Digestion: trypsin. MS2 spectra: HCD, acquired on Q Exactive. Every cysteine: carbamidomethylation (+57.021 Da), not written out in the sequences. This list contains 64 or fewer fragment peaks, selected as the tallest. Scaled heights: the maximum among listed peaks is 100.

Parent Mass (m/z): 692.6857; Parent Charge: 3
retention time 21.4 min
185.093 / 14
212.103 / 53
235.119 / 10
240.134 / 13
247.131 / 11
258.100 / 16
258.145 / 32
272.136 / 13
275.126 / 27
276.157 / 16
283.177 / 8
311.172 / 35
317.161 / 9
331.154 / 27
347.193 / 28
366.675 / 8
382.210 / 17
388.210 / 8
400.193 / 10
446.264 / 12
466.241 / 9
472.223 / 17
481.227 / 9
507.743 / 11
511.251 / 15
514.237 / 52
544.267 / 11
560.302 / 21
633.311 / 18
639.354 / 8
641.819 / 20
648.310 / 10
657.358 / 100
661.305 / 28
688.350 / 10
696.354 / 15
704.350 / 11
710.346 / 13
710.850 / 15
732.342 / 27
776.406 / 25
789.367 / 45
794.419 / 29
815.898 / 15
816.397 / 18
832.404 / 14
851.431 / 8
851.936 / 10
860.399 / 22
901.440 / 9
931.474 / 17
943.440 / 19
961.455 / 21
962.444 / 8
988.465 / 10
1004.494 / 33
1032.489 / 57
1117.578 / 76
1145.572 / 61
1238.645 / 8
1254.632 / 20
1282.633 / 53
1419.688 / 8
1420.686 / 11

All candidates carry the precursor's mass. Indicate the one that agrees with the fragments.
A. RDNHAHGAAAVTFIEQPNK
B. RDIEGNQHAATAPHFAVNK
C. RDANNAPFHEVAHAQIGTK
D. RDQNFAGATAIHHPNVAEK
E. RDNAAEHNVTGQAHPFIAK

Select D (RDQNFAGATAIHHPNVAEK). Matches (b and y ions) = 1 for A, 3 for B, 1 for C, 26 for D and 1 for E.

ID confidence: 99%
Peak assignments: 276.157 (y2), 347.193 (y3), 446.264 (y4), 560.302 (y5), 657.358 (y6), 794.419 (y7), 931.474 (y8), 466.241 (y8(2+)), 272.136 (b2), 400.193 (b3), 514.237 (b4), 661.305 (b5), 331.154 (b5(2+)), 732.342 (b6), 366.675 (b6(2+)), 789.367 (b7), 860.399 (b8), 961.455 (b9), 481.227 (b9(2+)), 1032.489 (b10), 1145.572 (b11), 1282.633 (b12), 641.819 (b12(2+)), 1419.688 (b13), 710.346 (b13(2+)), 815.898 (b15(2+)), 258.145 (y2-H2O), 639.354 (y6-H2O), 776.406 (y7-H2O), 943.440 (b9-H2O), 472.223 (b9-H2O(2+)), 507.743 (b10-H2O(2+)), 633.311 (b12-NH3(2+)), 704.350 (a6), 832.404 (a8), 1004.494 (a10), 1117.578 (a11), 1254.632 (a12), 212.103 (internal PN), 235.119 (internal HP), 247.131 (internal HH-CO), 275.126 (internal HH), 311.172 (internal PNV), 382.210 (internal PNVA), 388.210 (internal IHH), 511.251 (internal PNVAE), 710.850 (b13(2+) isotope), 816.397 (b15(2+) isotope), 1420.686 (b13 isotope)